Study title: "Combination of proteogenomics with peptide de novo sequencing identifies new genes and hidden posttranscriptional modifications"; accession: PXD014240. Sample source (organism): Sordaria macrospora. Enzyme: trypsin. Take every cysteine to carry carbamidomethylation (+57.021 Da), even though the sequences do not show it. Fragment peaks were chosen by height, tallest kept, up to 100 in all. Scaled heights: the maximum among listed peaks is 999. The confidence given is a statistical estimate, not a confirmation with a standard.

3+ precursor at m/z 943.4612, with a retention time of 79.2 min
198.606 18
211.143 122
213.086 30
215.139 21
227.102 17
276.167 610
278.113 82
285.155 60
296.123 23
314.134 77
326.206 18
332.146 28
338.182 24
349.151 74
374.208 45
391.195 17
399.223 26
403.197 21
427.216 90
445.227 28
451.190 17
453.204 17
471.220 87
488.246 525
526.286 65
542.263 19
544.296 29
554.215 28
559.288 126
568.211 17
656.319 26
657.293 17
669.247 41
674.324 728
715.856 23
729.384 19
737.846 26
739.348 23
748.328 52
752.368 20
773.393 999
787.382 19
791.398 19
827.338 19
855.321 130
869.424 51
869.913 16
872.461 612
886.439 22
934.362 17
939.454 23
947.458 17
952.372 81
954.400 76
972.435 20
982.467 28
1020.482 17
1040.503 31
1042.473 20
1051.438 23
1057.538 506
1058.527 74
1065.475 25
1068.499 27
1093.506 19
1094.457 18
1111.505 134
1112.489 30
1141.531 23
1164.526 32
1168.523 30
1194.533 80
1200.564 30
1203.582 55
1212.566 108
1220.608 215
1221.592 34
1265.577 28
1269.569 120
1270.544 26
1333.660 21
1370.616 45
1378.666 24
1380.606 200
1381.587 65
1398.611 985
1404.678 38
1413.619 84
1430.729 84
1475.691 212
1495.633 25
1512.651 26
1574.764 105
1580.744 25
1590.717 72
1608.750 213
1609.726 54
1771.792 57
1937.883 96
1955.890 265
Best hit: ETTLVWDHETGEPLYNAVVWPDTR - strong, 90%
Formula: C128H186N32O41
Monoisotopic mass: 2827.3453 Da
Precursor error: +5.8 ppm
Explained intensity: 76%
Bond coverage: 17 of 23
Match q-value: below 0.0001
Protein match: glycerol kinase (SMACR_07929, A0A8S8ZG66)
Measured neutral mass: 2827.362 Da
Stretches of unproven order: E1-T3, W6-H8, N16-A17, T23-R24
Assignments:
y(2)+	276.167
y(3)+	391.195
y(4)+	488.246
y(5)+	674.324
y(6)+	773.393
y(7)+	872.461
y(9)+	1057.538
y(10)+	1220.608
y(12)+	1430.729
b(3)+	332.146
b(4)+	445.227
b(5)+	544.296
b(8)+	982.467
b(9)+	1111.505
b(10)+	1212.566
b(11)+	1269.569
b(12)+	1398.611
b(13)++	748.328
b(14)+	1608.750
b(15)+	1771.792
y(4)-NH3+	471.220
y(5)-H2O+	656.319
y(5)-NH3+	657.293
y(9)-NH3+	1040.503
y(10)-NH3+	1203.582
b(2)-H2O+	213.086
b(3)-H2O+	314.134
b(4)-H2O+	427.216
b(5)-H2O+	526.286
b(9)-H2O+	1093.506
b(10)-H2O+	1194.533
b(12)-H2O+	1380.606
b(14)-H2O+	1590.717
a(12)+	1370.616
int(PL)	211.143
int(TL)	215.139
int(EP)	227.102
int(YN)	278.113
int(NAV)	285.155
int(YNA)	349.151
int(PLY)	374.208
int(PLYNA)	559.288
int(WDHE)	568.211